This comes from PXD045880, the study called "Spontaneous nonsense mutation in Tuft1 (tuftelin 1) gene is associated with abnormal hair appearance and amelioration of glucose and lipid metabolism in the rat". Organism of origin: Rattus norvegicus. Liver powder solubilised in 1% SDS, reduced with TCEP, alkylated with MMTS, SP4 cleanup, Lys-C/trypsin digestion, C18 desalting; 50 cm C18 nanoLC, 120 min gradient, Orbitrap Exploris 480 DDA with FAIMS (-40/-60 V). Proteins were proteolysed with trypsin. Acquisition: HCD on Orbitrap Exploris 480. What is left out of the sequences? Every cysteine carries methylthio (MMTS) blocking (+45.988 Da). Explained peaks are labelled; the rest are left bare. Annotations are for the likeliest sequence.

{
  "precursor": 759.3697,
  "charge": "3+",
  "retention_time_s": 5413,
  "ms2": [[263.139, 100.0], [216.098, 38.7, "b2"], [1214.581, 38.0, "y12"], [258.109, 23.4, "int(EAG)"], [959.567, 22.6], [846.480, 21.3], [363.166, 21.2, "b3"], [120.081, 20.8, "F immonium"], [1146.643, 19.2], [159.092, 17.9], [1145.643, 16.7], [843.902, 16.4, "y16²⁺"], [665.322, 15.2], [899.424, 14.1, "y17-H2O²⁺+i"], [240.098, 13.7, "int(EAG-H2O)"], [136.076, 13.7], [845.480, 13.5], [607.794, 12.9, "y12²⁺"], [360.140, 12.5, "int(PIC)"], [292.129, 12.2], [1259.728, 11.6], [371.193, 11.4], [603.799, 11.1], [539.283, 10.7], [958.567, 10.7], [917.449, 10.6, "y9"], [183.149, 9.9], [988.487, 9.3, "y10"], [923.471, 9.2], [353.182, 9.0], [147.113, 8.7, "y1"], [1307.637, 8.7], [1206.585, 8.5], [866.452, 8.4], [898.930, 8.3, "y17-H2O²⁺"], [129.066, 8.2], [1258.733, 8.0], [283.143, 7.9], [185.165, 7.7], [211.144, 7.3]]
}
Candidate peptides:
- SQFVQPICLPEAGSSFPTGHK | 90%
Modifications: only the fixed ones
Elemental formula: C101H154N26O30S2
Calculated monoisotopic mass: 2275.0766 Da
Error: +4.7 ppm
Intensity explained: 38%
Bonds covered: 7 of 20
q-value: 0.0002
Source protein: Hepatocyte growth factor activator serine protease (Hgfac, F7ELL4)
Taxon: Rattus norvegicus
Measured neutral mass: 2275.087 Da
Residues whose order the peaks leave open: S1-Q2, V4-Q5, P6-L9, P10-E11, G13-H20